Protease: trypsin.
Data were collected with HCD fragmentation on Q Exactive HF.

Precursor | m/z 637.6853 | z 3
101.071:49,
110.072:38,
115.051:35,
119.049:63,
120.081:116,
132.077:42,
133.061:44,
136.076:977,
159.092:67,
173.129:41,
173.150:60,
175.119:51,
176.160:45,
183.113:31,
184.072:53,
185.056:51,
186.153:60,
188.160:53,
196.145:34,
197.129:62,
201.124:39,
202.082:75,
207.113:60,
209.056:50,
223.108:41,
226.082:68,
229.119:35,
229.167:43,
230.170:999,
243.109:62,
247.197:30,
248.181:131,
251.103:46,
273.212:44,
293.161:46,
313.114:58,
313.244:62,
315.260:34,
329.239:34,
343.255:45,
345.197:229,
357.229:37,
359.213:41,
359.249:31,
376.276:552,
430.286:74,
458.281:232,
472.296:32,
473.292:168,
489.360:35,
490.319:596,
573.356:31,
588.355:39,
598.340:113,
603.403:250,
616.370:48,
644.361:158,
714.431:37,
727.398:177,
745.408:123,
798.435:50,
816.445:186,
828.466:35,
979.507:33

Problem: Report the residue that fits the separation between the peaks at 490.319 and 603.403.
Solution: The spacing of 113.084 matches leucine or isoleucine (L/I), whose residue mass is 113.084.

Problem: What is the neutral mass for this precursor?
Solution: 1910.034 Da, calculated as (m/z − 1.00728) × 3.

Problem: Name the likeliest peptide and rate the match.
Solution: [TMT6plex]-DLWTAYSNQLNK[TMT6plex]
Match confidence: almost certain
Competing matches: -

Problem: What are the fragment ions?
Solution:
immonium Q 101.07
immonium Y 136.08
immonium W 159.09
int. SN-H2O 184.07
int. SN 202.08
int. YS-CO 223.11
cleaved tag 230.17
int. NQ 243.11
int. YS 251.10
b1 345.20
y1-NH3 359.25
y1 376.28
a2 430.29
b2 458.28
y2-NH3 473.29
y2 490.32
y3 603.40
a3 616.37
b3 644.36
y4-NH3 714.43
b4 745.41
b5-H2O 798.44
b5 816.45
b6 979.51